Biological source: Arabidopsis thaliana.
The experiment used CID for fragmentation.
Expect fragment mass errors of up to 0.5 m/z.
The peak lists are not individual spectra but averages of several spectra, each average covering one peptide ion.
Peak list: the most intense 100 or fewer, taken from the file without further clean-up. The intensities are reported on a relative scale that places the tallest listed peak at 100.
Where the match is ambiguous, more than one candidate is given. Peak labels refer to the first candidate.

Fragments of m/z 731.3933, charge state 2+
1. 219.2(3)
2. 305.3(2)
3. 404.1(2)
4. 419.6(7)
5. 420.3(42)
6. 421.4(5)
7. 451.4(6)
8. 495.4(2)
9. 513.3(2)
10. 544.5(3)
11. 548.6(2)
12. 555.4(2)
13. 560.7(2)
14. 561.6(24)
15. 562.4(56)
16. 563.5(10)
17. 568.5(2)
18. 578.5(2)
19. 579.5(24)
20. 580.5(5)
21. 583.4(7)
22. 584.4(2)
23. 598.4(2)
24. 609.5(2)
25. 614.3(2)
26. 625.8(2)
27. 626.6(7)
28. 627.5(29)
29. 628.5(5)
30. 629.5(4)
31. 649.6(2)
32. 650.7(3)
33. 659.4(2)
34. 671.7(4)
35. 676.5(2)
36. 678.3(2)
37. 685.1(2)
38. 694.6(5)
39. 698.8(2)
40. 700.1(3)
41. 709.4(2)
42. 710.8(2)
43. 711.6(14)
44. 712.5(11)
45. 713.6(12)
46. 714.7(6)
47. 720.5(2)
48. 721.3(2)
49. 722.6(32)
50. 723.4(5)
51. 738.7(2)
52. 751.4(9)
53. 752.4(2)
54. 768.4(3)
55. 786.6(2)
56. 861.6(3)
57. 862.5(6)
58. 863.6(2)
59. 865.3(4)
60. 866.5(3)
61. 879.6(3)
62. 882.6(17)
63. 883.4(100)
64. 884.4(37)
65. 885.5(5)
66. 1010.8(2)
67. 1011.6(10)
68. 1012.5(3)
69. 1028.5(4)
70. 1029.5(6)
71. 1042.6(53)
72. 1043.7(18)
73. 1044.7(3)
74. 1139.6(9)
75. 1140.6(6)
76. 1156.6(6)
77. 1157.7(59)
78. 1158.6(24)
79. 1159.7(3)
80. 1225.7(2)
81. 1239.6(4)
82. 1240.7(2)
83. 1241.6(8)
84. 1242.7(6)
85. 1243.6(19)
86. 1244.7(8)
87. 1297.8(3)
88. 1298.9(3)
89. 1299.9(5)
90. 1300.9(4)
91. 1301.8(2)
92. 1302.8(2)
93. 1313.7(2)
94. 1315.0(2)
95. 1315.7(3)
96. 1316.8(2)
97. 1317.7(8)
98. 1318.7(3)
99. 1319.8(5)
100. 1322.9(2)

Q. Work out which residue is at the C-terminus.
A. Lysine, K.

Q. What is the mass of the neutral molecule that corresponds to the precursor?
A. 1460.772 Da, which is the difference m/z − 1.00728 multiplied by 2.

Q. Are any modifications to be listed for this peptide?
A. Yes, it bears an iTRAQ 8-plex tag on the N-terminus and an iTRAQ 8-plex tag on K7.

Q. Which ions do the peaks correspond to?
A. 451.4 y(1) +K[iTRAQ8plex], 579.5 y(2) +Q, 879.6 y(5) +QGD, 1042.6 y(6) +Y, 420.3 b(1) +[iTRAQ8plex]-D, 583.4 b(2) +Y, 711.6 b(3) +Q, 768.4 b(4) +G, 883.4 b(5) +D, 1011.6 b(6) +Q, 562.4 y(2)-NH3, 861.6 y(5)-H2O, 862.5 y(5)-NH3, 751.4 y(4) or b(4)-NH3, 722.6 p-H2O²⁺, 421.4 b(1)+i, 563.5 y(2)-NH3+i, 580.5 y(2)+i, 584.4 b(2)+i, 863.6 y(5)-NH3+i, 884.4 b(5)+i, 1012.5 b(6)+i, 1043.7 y(6)+i

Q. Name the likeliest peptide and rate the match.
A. [iTRAQ8plex]-DYQGDQK[iTRAQ8plex] [0.99]

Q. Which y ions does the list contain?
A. y1, y2, y5 and y6.